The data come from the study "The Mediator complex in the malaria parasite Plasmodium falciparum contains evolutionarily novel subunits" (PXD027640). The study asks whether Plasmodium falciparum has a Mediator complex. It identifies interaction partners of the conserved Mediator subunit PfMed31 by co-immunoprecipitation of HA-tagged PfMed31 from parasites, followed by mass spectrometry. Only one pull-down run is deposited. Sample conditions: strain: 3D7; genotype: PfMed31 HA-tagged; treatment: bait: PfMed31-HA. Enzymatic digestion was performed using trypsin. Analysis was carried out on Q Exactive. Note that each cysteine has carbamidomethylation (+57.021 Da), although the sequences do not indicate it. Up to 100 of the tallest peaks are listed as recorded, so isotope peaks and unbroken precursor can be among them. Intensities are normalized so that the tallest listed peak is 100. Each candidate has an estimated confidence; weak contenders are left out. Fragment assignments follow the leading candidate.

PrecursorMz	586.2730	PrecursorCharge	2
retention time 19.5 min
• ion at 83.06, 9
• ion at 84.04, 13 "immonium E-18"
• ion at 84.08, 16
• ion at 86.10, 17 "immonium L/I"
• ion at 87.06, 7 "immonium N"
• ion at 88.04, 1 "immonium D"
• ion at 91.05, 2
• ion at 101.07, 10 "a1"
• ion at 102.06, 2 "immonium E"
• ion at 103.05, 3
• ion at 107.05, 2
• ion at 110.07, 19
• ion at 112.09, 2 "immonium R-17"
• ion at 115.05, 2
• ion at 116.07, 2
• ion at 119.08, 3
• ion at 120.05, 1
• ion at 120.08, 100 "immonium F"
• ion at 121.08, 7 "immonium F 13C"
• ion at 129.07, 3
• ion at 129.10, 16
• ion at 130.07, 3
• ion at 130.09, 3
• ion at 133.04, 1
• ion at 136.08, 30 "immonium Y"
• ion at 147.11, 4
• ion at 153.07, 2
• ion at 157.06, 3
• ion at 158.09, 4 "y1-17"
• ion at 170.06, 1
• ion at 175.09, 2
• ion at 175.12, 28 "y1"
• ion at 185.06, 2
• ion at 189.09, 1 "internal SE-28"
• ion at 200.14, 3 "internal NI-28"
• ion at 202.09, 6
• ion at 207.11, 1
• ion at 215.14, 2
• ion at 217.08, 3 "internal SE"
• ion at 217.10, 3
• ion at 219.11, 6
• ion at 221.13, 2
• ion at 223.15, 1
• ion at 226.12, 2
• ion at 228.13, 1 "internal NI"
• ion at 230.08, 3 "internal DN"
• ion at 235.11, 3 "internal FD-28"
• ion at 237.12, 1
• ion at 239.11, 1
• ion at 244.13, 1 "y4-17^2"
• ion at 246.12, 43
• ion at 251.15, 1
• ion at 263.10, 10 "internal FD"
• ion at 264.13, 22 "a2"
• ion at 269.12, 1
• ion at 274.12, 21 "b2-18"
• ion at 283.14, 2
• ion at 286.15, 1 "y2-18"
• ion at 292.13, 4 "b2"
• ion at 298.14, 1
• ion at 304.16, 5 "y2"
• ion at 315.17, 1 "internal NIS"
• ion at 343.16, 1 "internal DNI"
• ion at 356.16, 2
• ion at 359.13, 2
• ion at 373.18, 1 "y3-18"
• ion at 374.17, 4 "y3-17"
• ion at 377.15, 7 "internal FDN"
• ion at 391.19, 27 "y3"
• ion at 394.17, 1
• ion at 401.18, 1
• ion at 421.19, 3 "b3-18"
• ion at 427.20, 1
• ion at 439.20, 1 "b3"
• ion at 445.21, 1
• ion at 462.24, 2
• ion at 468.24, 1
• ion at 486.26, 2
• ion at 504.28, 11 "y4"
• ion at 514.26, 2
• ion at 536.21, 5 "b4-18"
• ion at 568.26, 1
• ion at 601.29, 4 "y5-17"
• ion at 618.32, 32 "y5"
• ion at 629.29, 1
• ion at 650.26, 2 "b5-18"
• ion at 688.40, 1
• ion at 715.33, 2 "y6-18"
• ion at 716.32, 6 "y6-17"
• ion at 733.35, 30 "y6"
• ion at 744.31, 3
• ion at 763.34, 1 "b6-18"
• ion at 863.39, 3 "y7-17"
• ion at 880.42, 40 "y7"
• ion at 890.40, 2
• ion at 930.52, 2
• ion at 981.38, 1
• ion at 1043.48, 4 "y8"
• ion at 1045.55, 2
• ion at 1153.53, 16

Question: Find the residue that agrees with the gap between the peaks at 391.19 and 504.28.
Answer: The residue matching the gap of 113.09 is leucine or isoleucine (L/I), residue mass 113.08.

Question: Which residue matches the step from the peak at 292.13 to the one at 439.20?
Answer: The interval measures 147.07 and matches phenylalanine (F), residue mass 147.07.

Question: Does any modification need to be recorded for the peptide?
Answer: No modifications to list.

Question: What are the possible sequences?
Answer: QYFDNISER
Confidence in the match: 0.99
Next best: none

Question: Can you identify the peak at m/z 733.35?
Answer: Peak at m/z 733.35, assigned y6: the last 6 residues (DNISER), charge 1+.